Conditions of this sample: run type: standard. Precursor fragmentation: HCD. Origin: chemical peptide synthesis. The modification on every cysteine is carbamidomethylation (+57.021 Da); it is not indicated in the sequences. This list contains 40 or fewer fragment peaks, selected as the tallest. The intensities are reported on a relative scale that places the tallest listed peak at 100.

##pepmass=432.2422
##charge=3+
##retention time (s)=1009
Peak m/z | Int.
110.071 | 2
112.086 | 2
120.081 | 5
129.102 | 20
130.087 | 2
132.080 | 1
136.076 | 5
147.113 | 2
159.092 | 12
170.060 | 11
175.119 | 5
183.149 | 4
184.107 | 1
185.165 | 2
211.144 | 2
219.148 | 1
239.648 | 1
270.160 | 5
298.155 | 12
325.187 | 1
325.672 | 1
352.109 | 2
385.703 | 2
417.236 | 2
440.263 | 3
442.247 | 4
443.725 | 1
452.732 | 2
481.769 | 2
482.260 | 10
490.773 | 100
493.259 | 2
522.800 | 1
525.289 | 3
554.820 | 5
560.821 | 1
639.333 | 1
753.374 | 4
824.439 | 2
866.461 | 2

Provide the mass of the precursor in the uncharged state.
That works out to 1293.705 Da: (m/z − 1.00728) × 3.

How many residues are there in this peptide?
Residues: 10.

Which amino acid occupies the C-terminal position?
Residue: arginine (R).

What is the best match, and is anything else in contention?
* WKPLNNPRNR [99%]

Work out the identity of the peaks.
Imm-R-NH3 112.086, Imm-W 159.092, y1 175.119, int. PL-CO 183.149, int. PL 211.144, b2-NH3 298.155, int. PLN 325.187, y6^2 385.703, y7^2 442.247, y8-NH3^2 482.260, y8^2 490.773, y4-NH3 525.289, y9^2 554.820, y5-NH3 639.333, y6-NH3 753.374, y7-NH3 866.461

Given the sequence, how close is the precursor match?
Since the calculated m/z is 432.2424, the error works out to -0.5 ppm.

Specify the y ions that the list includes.
y1, y6, y7, y8 and y9.

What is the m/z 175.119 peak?
The signal at m/z 175.119 is annotated y1: the last residue (R), charge 1+.

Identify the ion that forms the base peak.
For m/z 490.773, the assignment is y8^2: the last 8 residues (PLNNPRNR), charge 2+.